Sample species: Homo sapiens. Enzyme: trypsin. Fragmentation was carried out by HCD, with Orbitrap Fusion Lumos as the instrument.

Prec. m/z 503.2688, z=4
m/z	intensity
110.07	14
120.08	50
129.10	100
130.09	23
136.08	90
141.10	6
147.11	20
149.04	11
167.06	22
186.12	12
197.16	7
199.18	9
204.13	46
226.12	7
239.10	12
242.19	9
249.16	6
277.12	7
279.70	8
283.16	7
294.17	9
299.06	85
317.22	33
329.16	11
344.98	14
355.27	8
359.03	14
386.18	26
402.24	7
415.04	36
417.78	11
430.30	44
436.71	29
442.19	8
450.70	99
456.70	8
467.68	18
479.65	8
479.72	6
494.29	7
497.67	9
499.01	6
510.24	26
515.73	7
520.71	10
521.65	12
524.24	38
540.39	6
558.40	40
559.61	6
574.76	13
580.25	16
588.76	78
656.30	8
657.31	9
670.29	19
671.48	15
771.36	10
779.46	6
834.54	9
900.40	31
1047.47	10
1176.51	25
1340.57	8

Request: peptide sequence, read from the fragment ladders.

The precursor ion at m/z 503.2688 carries charge 4+, so its neutral mass is 2009.046 Da.

In the y series, reading runs from the C-terminus and begins at water plus a proton (19.018):
y1 147.11: +128.09 = K
y2 204.13: +57.02 = G
y3 317.22: +113.09 = L/I
y4 430.30: +113.08 = L/I
y5 558.40: +128.10 = K
y6 671.48: +113.08 = L/I
y7 834.54: +163.06 = Y
Going from the last y ion to the whole peptide (MH+): 1175.51 = a gap of unknown composition

b ions read from the N-terminal end; the starting point is a proton (1.007):
b2 294.17: +293.16 = a gap, perhaps H + R
b4 494.29: +200.12 = a gap, perhaps L/I + S, or T + V
b5 657.31: +163.02 = M(+31.99)
b6 771.36: +114.05 = N
b7 900.40: +129.04 = E
b8 1047.47: +147.07 = F
b9 1176.51: +129.04 = E

Partial sequence: [gap 293.16][gap 200.12]M(diox)NEFEYLKLLGK. Each L may be isoleucine.

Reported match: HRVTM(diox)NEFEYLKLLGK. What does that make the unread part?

- HR: calculated 293.160, observed 293.16
- VT: calculated 200.116, observed 200.12
Calculated mass 2009.040 Da; observed 2009.046 Da.

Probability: 90%
Peaks accounted for: 147.11 [y1] | 204.13 [y2] | 317.22 [y3] | 430.30 [y4] | 558.40 [y5] | 279.70 [y5^2+] | 671.48 [y6] | 834.54 [y7] | 417.78 [y7^2+] | 294.17 [b2] | 494.29 [b4] | 657.31 [b5] | 329.16 [b5^2+] | 771.36 [b6] | 386.18 [b6^2+] | 900.40 [b7] | 450.70 [b7^2+] | 1047.47 [b8] | 524.24 [b8^2+] | 1176.51 [b9] | 588.76 [b9^2+] | 670.29 [b10^2+] | 129.10 [y1-H2O] | 130.09 [y1-NH3] | 186.12 [y2-H2O] | 442.19 [b7-NH3^2+] | 515.73 [b8-NH3^2+] | 580.25 [b9-NH3^2+] | 499.01 [precursor-NH3^4+] | 242.19 [internal LK] | 277.12 [internal EF] | 355.27 [internal LKL] | 110.07 [H immonium] | 120.08 [F immonium] | 136.08 [Y immonium]